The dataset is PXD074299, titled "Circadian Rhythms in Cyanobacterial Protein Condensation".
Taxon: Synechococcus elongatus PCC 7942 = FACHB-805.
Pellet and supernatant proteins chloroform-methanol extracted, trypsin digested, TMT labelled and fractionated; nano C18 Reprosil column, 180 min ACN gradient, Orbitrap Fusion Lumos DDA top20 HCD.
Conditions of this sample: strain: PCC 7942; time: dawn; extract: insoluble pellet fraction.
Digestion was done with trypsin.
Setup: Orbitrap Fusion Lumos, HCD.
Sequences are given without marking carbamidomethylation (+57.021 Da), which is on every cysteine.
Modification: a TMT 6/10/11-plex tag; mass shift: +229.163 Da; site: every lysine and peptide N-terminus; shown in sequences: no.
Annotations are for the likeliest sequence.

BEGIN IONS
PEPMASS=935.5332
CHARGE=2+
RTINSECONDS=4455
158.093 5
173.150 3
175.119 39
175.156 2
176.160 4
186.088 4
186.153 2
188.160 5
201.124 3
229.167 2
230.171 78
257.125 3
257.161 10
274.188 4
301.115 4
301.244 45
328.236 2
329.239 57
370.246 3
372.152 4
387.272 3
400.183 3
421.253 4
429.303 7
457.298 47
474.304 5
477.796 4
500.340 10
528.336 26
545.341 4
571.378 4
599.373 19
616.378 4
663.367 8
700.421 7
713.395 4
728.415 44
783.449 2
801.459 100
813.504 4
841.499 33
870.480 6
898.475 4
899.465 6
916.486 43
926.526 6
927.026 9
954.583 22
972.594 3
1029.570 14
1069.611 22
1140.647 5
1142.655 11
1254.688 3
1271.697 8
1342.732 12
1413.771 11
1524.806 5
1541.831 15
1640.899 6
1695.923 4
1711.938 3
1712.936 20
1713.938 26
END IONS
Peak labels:
y(1)	175.12
y(2)	274.19
y(3)	387.27
y(4)	474.30
y(5)	545.34
y(6)	616.38
y(8)	801.46
y(9)	916.49
y(10)	1029.57
y(11)	1142.66
y(12)	1271.70
y(13)	1342.73
y(14)	1413.77
y(15)	1541.83
b(1)	329.24
b(2)	457.30
b(3)	528.34
b(4)	599.37
b(5)	728.42
b(6)	841.50
b(7)	954.58
b(8)	1069.61
b(9)	1140.65
b(10)	1254.69
y(1)-17	158.09
y(2)-17	257.16
y(3)-17	370.25
y(7)-17	713.40
y(8)-18	783.45
y(9)-18	898.48
y(9)-17	899.47
y(15)-17	1524.81
a(1)	301.24
a(2)	429.30
a(3)	500.34
a(4)	571.38
a(5)	700.42
a(6)	813.50
precursor-18^2	926.53
precursor-17^2	927.03
AN internal	186.09
SL internal	201.12
ANA internal	257.13
N(deam)AN internal	301.12
N(deam)ANA internal	372.15
QAAE internal	400.18
tag ion	230.17
Possible identities:
1. VQAAEIIN(deam)ANAASLVR	confident
PTMs: deamidation on N8 | Formula: C78[13C]4H141N22[15N]O26 | Precursor error: -0.2 ppm | Intensity explained: 88% | Bond coverage: 15 of 15 | From protein: Allophycocyanin, beta subunit (apcF, O50209) | Location: 38-53 | Precursor neutral mass: 1869.052 Da